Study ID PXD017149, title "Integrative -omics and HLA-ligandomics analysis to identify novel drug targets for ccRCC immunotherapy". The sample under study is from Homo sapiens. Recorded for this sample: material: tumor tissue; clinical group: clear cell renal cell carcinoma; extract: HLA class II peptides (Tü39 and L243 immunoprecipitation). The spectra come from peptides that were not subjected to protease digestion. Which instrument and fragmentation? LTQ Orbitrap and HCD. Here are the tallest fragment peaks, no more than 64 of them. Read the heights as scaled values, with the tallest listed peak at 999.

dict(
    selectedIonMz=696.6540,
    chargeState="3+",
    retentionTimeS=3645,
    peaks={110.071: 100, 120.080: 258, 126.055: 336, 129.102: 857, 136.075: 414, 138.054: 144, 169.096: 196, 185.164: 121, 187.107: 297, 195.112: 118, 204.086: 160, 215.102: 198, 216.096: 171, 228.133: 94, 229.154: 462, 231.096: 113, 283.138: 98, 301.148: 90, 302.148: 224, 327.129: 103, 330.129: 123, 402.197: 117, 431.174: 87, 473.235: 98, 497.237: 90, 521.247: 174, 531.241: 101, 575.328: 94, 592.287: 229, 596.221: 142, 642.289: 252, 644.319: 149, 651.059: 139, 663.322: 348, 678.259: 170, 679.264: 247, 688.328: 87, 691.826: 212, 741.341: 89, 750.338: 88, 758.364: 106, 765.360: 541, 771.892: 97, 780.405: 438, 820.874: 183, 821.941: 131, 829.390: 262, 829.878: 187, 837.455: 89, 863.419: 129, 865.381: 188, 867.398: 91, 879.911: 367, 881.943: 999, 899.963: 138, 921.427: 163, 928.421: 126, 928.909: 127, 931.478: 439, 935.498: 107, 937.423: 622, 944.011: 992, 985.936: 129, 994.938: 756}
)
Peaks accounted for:
mz,ion
994.938,y17^2+
937.423,y16^2+
765.360,y13^2+
879.911,y15^2+
663.322,y6
187.107,a2
829.390,y14^2+
120.080,immonium F
642.289,y11^2+
592.287,y5
691.826,y12^2+
215.102,b2
865.381,y8
820.874,y14-17^2+
521.247,y4
985.936,y17-18^2+
928.909,y16-17^2+
928.421,y16-18^2+
330.129,b3
431.174,b4
Leading candidate: VDDTQFVRFDSDAASQRM [high, 99%]
PTMs: none
Molecular formula: C87H134N26O32S
Calculated mass: 2086.9378 Da
Error: +1.1 ppm
Intensity explained: 37%
Cleavages seen: 11 of 17
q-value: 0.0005
From protein: HLA class I histocompatibility antigen, A alpha chain (HLA-A, P04439)
Position in protein: 52-69
Species: Homo sapiens
Neutral mass: 2086.940 Da
Stretches of unproven order: R8-D10, S11-D12, S15-M18